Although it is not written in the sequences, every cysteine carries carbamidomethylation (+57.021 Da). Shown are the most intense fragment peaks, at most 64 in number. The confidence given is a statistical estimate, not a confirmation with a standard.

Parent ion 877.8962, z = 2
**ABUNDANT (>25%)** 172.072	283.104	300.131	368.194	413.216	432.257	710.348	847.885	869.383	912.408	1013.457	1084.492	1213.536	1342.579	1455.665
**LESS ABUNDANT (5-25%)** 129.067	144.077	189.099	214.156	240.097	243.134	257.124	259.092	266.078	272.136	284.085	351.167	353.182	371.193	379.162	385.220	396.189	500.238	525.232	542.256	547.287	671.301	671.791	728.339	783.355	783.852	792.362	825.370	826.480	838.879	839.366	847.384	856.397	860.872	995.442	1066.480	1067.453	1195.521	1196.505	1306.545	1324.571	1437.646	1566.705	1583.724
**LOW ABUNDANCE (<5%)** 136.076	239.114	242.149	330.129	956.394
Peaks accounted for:
136.076 imm(Y)
144.077 a1
172.072 b1
214.156 internal QI-CO
242.149 internal QI
243.134 internal IE
259.092 internal EE
272.136 a2
283.104 b2-NH3
300.131 b2
330.129 internal EEA
353.182 internal QIE-H2O
371.193 internal QIE
385.220 a3
396.189 b3-NH3
413.216 b3
432.257 y3
500.238 internal QIEE
525.232 b4-NH3
542.256 b4
547.287 y4
671.301 b5
671.791 y11++
710.348 y5
728.339 y12++
783.355 y13-H2O++
783.852 y13-NH3++
792.362 y13++
825.370 y6
869.383 parent-NH3++
912.408 y7
995.442 y8-H2O
1013.457 y8
1066.480 y9-H2O
1084.492 y9
1195.521 y10-H2O
1196.505 y10-NH3
1213.536 y10
1324.571 y11-H2O
1342.579 y11
1437.646 y12-H2O
1455.665 y12
1566.705 y13-NH3
1583.724 y13
Proposed peptides:
  (carb)-QQIEEATSDYDREK	probable, 90%
Formula: C71H111N21O31
Precursor error: +1.3 ppm
Matched intensity: 81%
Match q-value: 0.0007
Neutral mass: 1753.778 Da

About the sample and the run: The digestion used trypsin. Spectra were recorded on Q Exactive using HCD fragmentation.